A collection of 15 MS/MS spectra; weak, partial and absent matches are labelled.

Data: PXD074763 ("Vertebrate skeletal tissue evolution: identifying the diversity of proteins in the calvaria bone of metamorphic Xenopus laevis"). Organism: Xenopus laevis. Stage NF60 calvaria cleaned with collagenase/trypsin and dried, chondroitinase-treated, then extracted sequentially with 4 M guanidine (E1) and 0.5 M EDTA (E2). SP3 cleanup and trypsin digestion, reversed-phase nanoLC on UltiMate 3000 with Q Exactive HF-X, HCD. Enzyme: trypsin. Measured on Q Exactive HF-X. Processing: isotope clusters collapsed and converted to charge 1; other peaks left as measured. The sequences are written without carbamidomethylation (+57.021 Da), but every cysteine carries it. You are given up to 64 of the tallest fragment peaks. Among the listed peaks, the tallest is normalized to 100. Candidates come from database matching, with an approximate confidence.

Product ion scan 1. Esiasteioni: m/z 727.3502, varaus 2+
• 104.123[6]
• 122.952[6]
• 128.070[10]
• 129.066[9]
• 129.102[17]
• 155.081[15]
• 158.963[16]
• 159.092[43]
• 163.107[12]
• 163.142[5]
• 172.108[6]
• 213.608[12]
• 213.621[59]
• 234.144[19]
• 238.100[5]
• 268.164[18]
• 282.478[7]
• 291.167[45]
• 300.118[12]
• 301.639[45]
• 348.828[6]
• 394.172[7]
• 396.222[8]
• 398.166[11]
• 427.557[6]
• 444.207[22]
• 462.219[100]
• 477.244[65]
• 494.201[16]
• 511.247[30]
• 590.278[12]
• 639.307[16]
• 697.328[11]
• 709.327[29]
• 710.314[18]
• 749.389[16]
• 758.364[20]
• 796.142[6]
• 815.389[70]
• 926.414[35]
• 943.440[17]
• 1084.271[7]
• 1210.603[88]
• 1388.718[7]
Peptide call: unknown
Precursor neutral mass: 1452.686 Da

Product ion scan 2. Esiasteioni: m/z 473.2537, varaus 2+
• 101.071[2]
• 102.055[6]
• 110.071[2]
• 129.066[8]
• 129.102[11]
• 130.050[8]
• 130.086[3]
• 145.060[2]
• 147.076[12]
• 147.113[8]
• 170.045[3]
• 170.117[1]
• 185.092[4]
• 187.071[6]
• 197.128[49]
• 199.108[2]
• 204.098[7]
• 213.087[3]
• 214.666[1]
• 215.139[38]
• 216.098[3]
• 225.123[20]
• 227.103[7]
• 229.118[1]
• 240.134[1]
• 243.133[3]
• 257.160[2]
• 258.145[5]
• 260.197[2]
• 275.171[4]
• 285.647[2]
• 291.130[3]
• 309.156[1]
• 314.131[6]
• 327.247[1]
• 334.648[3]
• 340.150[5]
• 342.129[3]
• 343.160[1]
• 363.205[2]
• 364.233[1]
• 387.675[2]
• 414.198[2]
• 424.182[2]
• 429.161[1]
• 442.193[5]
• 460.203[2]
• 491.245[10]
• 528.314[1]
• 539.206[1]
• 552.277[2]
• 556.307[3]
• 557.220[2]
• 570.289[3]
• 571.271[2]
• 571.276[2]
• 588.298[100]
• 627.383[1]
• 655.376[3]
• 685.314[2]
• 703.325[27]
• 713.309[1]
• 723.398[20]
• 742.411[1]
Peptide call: KLNEAVSGQ
Est. probability: 55%
Precursor neutral mass: 944.493 Da
Assignments:
101.071 Imm-Q
102.055 Imm-E
129.066 y1-H2O
130.050 y1-NH3
147.076 y1
187.071 y2-NH3
204.098 y2
291.130 y3
528.314 a5
556.307 b5
627.383 a6
655.376 b6
742.411 b7

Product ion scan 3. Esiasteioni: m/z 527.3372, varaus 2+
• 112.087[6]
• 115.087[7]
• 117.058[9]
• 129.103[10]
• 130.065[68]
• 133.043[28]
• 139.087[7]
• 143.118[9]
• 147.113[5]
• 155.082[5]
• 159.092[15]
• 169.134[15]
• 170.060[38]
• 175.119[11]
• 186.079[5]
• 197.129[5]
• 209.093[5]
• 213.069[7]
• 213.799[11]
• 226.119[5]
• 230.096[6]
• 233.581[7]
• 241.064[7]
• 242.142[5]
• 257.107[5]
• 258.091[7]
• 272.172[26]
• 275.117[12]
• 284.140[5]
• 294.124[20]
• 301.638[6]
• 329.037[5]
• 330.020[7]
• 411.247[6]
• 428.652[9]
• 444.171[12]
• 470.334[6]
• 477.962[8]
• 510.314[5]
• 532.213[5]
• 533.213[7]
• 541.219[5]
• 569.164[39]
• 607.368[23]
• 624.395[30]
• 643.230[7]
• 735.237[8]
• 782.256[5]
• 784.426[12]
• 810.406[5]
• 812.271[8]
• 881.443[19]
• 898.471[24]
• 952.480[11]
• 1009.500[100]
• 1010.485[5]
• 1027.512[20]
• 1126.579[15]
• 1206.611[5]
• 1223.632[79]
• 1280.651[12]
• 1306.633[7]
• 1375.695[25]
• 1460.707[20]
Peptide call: NKDLLPIIK
Est. probability: 15%
Other possibilities: NKDLLPLIK (15%)
The I/L forms fit the peaks equally well.
Precursor neutral mass: 1052.660 Da
Assignments, assuming the first:
129.103 y1-H2O
147.113 y1
226.119 b2-NH3
470.334 y4

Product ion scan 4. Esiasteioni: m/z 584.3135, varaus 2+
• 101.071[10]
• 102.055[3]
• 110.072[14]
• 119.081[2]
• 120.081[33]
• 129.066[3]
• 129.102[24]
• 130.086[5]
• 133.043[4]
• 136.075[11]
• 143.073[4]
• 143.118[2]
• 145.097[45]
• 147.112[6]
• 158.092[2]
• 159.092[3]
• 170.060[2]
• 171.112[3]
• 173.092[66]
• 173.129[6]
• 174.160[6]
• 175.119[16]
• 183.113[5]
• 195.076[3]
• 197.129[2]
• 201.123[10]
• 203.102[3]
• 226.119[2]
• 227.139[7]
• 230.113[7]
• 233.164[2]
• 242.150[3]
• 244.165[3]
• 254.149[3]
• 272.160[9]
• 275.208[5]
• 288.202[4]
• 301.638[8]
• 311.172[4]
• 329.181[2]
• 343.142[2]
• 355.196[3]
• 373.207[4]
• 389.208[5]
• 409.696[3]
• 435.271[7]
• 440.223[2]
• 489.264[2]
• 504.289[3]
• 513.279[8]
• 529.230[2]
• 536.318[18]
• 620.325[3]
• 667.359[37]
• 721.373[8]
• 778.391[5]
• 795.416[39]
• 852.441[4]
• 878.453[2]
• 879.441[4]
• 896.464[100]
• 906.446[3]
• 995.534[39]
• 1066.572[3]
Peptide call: TAVTQMTFLR
Est. probability: 99%
Theoretical neutral mass: 1166.6118 Da | Precursor neutral mass: 1166.612 Da | Specificity: one end was not made by the enzyme
Assignments:
101.071 Imm-Q
120.081 Imm-F
143.118 internal AV-CO
145.097 a2
158.092 y1-NH3
171.112 internal AV
173.092 b2
173.129 internal VT-CO
175.119 y1
183.113 internal VT-H2O
201.123 internal VT
230.113 internal TQ
244.165 a3
254.149 b3-H2O
272.160 b3
288.202 y2
311.172 internal VTQ-H2O
329.181 internal VTQ
355.196 b4-H2O
373.207 b4
389.208 y6-H2O^2
435.271 y3
440.223 y7-NH3^2
489.264 y8-H2O^2
536.318 y4
667.359 y5
778.391 y6-NH3
795.416 y6
878.453 y7-H2O
879.441 y7-NH3
896.464 y7
995.534 y8
1066.572 y9

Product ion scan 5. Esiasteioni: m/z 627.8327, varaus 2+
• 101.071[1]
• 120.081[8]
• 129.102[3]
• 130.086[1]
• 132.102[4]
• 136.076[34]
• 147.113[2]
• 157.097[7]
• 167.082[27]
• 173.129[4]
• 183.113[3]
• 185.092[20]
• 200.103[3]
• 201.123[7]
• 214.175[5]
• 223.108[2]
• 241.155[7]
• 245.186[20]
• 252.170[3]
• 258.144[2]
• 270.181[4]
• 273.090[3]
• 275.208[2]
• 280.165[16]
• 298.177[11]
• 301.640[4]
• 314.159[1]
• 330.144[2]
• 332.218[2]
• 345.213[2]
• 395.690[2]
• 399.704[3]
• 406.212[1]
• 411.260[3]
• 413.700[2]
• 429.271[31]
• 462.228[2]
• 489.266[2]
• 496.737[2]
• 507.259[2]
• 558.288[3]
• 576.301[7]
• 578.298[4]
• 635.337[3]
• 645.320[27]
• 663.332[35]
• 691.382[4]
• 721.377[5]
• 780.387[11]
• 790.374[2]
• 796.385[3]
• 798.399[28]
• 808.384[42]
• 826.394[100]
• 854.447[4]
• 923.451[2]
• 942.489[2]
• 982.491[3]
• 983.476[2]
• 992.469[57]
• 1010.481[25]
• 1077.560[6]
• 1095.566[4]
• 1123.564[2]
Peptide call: LSAQYLATMQK picked at isotope +1
Est. probability: 90%
Theoretical neutral mass: 1252.6486 Da | Precursor neutral mass: 1253.651 Da (M+1 peak)
Assignments:
101.071 Imm-Q
129.102 y1-H2O
130.086 y1-NH3
136.076 Imm-Y
147.113 y1
173.129 a2
183.113 b2-H2O
201.123 b2
258.144 y2-NH3
406.212 y3
507.259 y4
578.298 y5
691.382 y6
854.447 y7

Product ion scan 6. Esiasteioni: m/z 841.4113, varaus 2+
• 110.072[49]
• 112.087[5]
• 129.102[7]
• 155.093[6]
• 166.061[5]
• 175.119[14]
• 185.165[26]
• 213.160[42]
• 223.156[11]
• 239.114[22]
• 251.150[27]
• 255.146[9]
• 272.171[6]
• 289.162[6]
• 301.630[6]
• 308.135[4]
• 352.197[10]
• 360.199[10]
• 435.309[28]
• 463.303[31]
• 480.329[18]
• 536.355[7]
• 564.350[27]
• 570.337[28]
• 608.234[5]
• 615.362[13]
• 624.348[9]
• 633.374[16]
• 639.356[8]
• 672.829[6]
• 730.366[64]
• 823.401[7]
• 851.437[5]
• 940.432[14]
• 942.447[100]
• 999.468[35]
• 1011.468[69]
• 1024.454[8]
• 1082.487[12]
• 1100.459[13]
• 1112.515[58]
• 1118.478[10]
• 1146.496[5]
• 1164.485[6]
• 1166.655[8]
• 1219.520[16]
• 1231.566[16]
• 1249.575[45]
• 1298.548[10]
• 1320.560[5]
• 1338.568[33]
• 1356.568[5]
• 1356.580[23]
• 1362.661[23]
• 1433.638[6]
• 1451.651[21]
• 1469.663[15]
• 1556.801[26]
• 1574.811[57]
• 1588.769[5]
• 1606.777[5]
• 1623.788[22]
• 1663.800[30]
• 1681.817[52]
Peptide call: VILHTCP(ox)DCPIANR
Est. probability: 75%
Precursor neutral mass: 1680.808 Da
Assignments:
110.072 Imm-H
112.087 Imm-R-NH3
175.119 y1
185.165 a2
213.160 b2
289.162 y2
352.197 internal LHT
360.199 y3
435.309 a4
463.303 b4
536.355 a5
564.350 b5
570.337 y5
730.366 y6
940.432 y8-H2O
1100.459 y9-H2O
1118.478 y9
1219.520 y10
1338.568 y11-H2O
1356.580 y11
1451.651 y12-H2O
1469.663 y12
1681.817 prec

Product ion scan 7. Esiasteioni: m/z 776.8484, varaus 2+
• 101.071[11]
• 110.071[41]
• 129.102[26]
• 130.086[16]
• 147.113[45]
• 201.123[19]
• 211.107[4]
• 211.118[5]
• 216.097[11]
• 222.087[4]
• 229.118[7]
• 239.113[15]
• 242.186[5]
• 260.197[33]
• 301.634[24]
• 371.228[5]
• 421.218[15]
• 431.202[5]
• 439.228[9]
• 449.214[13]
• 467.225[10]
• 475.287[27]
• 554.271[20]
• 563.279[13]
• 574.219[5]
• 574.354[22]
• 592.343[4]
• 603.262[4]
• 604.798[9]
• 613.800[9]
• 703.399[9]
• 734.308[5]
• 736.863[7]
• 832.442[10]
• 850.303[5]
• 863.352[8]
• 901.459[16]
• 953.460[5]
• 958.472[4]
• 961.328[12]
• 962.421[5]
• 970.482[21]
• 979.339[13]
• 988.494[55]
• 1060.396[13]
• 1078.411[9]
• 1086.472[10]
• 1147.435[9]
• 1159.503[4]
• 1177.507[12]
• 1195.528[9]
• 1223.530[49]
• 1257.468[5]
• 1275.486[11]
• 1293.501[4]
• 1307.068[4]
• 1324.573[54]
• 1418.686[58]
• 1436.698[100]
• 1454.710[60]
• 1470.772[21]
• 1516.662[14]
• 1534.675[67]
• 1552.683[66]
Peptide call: EVTHSS(ph)EEVSQIK
Est. probability: 65%
Other possibilities: EVTHS(ph)SEEVSQIK (30%)
The site of the modification is ambiguous.
Precursor neutral mass: 1551.682 Da
Assignments, assuming the first:
101.071 Imm-Q
110.071 Imm-H
129.102 y1-H2O
130.086 y1-NH3
147.113 y1
201.123 a2
211.107 b2-H2O
211.118 internal TH-CO
216.097 internal SQ
229.118 b2
239.113 internal TH
242.186 y2-H2O
260.197 y2
371.228 y3-NH3
439.228 a4
449.214 b4-H2O
467.225 b4
475.287 y4
563.279 y10-H3PO4^2
574.219 b10-H2O^2
574.354 y5
603.262 y10-H2O^2
613.800 y11-H3PO4^2
703.399 y6
832.442 y7
850.303 b7
901.459 y8-H3PO4
961.328 b8-H2O
979.339 b8
988.494 y9-H3PO4
1060.396 b9-H2O
1078.411 b9
1086.472 y9
1147.435 b10-H2O
1195.528 b11-H3PO4
1223.530 y10
1275.486 b11-H2O
1293.501 b11
1324.573 y11
1552.683 prec

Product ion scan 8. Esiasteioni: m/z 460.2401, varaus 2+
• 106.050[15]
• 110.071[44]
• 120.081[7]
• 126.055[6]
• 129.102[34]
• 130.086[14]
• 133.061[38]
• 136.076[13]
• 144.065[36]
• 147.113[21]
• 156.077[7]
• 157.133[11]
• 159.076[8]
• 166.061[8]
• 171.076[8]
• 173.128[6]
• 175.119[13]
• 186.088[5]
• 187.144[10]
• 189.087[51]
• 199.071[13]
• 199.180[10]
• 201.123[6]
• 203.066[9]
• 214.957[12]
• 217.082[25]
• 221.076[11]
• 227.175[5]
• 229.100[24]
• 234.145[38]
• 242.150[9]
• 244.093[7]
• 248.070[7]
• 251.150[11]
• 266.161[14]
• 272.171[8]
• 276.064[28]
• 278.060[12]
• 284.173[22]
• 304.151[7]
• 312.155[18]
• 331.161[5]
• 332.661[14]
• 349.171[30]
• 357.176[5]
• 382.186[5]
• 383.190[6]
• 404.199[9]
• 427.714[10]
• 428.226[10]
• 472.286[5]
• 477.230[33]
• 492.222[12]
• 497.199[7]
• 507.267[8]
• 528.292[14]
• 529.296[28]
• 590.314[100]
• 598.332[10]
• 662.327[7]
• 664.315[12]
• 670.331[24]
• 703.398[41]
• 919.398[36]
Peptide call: DTILQDSK
Est. probability: 99%
Theoretical neutral mass: 918.4658 Da | Precursor neutral mass: 918.466 Da
Assignments:
129.102 y1-H2O
130.086 y1-NH3
147.113 y1
189.087 a2
199.071 b2-H2O
217.082 b2
234.145 y2
312.155 b3-H2O
331.161 y3-H2O
349.171 y3
357.176 internal LQD
477.230 y4
590.314 y5
703.398 y6

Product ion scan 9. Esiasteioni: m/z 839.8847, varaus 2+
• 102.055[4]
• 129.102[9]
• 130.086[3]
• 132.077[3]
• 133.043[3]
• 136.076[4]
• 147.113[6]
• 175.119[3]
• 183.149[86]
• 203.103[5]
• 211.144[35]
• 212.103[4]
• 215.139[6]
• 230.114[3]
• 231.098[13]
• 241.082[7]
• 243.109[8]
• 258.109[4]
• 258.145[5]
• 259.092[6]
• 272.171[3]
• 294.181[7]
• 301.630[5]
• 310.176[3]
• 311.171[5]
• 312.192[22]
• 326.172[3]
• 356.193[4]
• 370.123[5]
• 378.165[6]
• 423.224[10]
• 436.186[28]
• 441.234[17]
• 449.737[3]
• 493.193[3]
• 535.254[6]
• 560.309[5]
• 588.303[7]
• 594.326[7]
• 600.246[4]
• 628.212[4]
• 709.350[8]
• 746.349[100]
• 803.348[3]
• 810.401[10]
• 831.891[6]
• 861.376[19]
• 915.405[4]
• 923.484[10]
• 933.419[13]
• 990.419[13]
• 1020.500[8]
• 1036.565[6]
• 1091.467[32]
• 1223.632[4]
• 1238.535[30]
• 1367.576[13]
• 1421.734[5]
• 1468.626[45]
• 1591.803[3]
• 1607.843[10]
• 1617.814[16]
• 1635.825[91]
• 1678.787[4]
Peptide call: PITEFTEDPNVCEK
Est. probability: 99%
Theoretical neutral mass: 1677.7556 Da | Precursor neutral mass: 1677.755 Da
Assignments:
102.055 Imm-E
129.102 y1-H2O
130.086 y1-NH3
133.043 Imm-C(cam)
147.113 y1
183.149 a2
203.103 internal TE-CO
211.144 b2
212.103 internal PN
215.139 internal IT
231.098 internal TE
258.145 y2-H2O
294.181 b3-H2O
311.171 internal PNV
312.192 b3
378.165 internal TEF
423.224 b4-H2O
436.186 y3
441.234 b4
493.193 internal FTED
535.254 y4
560.309 a5
588.303 b5
600.246 internal PNVCE
746.349 y6
861.376 y7
915.405 b8-H2O
933.419 b8
990.419 y8
1091.467 y9
1238.535 y10
1367.576 y11
1468.626 y12

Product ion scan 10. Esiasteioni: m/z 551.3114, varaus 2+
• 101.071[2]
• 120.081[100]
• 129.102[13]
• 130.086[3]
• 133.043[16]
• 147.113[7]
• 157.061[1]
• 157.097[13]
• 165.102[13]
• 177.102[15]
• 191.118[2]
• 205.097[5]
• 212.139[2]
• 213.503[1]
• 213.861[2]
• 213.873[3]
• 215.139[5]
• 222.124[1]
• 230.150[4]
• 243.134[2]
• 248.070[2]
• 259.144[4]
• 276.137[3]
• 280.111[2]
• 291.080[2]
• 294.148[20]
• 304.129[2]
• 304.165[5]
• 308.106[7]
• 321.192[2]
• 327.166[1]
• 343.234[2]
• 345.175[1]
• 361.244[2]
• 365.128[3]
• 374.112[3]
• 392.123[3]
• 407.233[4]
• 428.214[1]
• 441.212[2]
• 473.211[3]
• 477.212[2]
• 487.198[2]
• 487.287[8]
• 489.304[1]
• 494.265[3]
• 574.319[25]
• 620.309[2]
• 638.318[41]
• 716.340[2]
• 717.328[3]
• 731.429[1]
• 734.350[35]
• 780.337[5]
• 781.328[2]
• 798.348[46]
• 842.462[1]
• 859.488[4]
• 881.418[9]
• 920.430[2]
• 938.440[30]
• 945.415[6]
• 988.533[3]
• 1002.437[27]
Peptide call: IEQELQTIK
Est. probability: 90%
Theoretical neutral mass: 1100.6077 Da | Precursor neutral mass: 1100.608 Da
Assignments:
101.071 Imm-Q
129.102 y1-H2O
130.086 y1-NH3
147.113 y1
215.139 a2
243.134 b2
343.234 y3-H2O
361.244 y3
489.304 y4
731.429 y6
842.462 y7-NH3
859.488 y7
988.533 y8

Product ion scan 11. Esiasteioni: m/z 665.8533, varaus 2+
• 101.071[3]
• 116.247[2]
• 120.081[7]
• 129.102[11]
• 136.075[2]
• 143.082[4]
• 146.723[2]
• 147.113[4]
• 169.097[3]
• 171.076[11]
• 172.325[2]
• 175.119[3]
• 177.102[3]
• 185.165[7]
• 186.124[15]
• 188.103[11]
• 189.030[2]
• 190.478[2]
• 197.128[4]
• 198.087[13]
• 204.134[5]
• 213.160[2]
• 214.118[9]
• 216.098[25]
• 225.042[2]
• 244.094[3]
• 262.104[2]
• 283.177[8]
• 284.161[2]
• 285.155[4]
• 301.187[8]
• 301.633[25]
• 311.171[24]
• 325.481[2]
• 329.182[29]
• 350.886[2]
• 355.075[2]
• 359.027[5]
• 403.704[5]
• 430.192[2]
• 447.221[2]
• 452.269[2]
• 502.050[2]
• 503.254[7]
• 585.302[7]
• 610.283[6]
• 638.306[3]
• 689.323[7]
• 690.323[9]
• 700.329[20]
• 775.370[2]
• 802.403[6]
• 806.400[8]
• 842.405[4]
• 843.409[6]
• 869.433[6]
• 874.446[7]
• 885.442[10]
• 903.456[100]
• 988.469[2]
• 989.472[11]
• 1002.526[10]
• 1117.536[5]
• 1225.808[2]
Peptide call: NTIVPPVYQN(deam)GK
Est. probability: 98%
Theoretical neutral mass: 1329.6929 Da | Precursor neutral mass: 1329.692 Da
Assignments:
101.071 Imm-Q
129.102 y1-H2O
136.075 Imm-Y
147.113 y1
185.165 internal IV-CO
186.124 y2-H2O
188.103 a2
197.128 internal VP
198.087 b2-H2O
204.134 y2
213.160 internal IV
216.098 b2
244.094 internal QN(deam)
301.187 a3
311.171 b3-H2O
329.182 b3
403.704 y7^2
430.192 y4-NH3
447.221 y4
585.302 internal PPVYQ
610.283 y5
700.329 internal PPVYQN(deam)
806.400 y7
903.456 y8
1002.526 y9

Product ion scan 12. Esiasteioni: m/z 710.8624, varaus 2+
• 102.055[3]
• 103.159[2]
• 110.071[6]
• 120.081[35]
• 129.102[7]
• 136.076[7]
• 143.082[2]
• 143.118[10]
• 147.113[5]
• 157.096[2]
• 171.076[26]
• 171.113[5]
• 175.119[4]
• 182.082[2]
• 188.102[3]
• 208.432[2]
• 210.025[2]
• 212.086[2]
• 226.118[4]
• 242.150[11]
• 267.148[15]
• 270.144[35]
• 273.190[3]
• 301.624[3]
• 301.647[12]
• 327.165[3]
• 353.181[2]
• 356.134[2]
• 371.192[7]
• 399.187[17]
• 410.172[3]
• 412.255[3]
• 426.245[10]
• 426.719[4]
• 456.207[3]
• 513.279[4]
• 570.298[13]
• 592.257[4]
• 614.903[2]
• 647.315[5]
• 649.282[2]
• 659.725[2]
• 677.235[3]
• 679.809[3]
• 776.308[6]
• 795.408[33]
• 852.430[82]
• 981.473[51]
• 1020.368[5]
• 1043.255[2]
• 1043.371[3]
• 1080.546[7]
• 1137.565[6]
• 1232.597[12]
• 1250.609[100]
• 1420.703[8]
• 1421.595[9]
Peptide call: GLP(ox)GVEGPQGSPGPR
Est. probability: 90%
Theoretical neutral mass: 1419.7106 Da | Precursor neutral mass: 1419.710 Da
Assignments:
102.055 Imm-E
129.102 internal GV-CO
143.082 internal P(ox)G-CO
143.118 a2
157.096 internal GV
171.076 internal P(ox)G
171.113 b2
175.119 y1
226.118 internal PQ
270.144 internal P(ox)GV
399.187 internal P(ox)GVE
426.245 y4
426.719 y9^2
456.207 internal P(ox)GVEG
513.279 y5
570.298 y6
795.408 y8
852.430 y9
981.473 y10
1080.546 y11
1137.565 y12
1232.597 y13-H2O
1250.609 y13

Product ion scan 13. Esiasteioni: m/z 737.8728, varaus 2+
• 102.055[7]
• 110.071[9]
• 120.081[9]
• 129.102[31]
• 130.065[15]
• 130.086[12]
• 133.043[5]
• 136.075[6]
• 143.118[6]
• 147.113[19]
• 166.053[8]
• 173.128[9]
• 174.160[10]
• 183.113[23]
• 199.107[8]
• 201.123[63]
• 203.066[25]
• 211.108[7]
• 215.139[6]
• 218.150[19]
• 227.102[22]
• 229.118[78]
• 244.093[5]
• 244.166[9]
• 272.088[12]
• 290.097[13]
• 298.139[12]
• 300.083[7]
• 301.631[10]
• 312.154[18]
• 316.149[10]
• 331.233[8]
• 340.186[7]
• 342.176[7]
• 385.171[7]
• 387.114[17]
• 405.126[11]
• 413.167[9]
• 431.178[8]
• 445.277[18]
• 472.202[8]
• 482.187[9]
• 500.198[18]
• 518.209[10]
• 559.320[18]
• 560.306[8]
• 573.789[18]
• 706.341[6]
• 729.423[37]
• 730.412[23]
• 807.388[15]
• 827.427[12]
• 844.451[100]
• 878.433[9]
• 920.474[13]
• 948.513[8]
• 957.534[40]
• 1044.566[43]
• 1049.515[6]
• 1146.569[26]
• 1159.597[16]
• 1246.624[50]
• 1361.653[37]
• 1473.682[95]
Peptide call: IDSDSLN(deam)GLNNLAK
Est. probability: 85%
Other possibilities: IDSDSLNGLN(deam)NLAK (5%)
The site of the modification is ambiguous.
Theoretical neutral mass: 1473.7311 Da | Precursor neutral mass: 1473.731 Da
Assignments, assuming the first:
129.102 y1-H2O
130.086 y1-NH3
147.113 y1
201.123 a2
203.066 internal DS
211.108 b2-H2O
218.150 y2
229.118 b2
272.088 internal SDS-H2O
290.097 internal SDS
298.139 b3-H2O
316.149 b3
331.233 y3
342.176 internal LNN
405.126 internal DSDS
413.167 b4-H2O
431.178 b4
445.277 y4
500.198 b5-H2O
518.209 b5
559.320 y5
729.423 y7
827.427 y8-NH3
844.451 y8
957.534 y9
1044.566 y10
1159.597 y11
1246.624 y12
1361.653 y13

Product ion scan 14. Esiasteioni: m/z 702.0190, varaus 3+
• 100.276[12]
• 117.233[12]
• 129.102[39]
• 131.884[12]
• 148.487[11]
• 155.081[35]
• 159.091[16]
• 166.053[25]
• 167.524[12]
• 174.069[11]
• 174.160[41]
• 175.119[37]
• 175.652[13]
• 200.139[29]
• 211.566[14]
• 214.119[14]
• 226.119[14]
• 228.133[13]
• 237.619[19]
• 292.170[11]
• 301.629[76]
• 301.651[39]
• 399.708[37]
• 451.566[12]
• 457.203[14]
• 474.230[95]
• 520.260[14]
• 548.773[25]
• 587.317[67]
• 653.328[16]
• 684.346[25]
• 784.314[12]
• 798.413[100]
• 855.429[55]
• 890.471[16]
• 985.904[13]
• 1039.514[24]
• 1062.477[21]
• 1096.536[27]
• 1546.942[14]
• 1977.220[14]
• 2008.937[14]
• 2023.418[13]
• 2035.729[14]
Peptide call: GEPGAAGLNGALGPSGPGGIP(ox)GER
Est. probability: 40%
Precursor neutral mass: 2103.035 Da
Assignments:
155.081 internal PG
175.119 y1
200.139 internal LN-CO
226.119 internal PGA
228.133 internal LN
237.619 y4^2
399.708 y8^2
457.203 y4-NH3
474.230 y4
520.260 y11^2
548.773 y12^2
587.317 y5
653.328 b8
798.413 y8
855.429 y9
1039.514 y11
1096.536 y12

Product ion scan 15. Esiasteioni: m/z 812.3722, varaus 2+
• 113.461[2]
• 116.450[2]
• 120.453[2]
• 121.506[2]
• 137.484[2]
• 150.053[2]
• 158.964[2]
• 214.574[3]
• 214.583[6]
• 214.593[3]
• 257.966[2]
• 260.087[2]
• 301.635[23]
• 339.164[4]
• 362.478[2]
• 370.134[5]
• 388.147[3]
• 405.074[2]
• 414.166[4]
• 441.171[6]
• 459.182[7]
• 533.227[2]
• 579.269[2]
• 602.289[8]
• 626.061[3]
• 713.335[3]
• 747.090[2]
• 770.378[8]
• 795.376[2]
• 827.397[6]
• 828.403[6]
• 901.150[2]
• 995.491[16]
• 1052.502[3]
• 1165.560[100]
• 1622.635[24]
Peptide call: SGDAGAP(ox)GPAGPAGPSGER
Est. probability: 40%
Precursor neutral mass: 1622.730 Da
Assignments:
260.087 b3
339.164 internal AP(ox)GP
370.134 b5-H2O
388.147 b5
441.171 b6-H2O
459.182 b6
602.289 y6
770.378 y8
827.397 y9
995.491 y11
1052.502 y12
1165.560 y13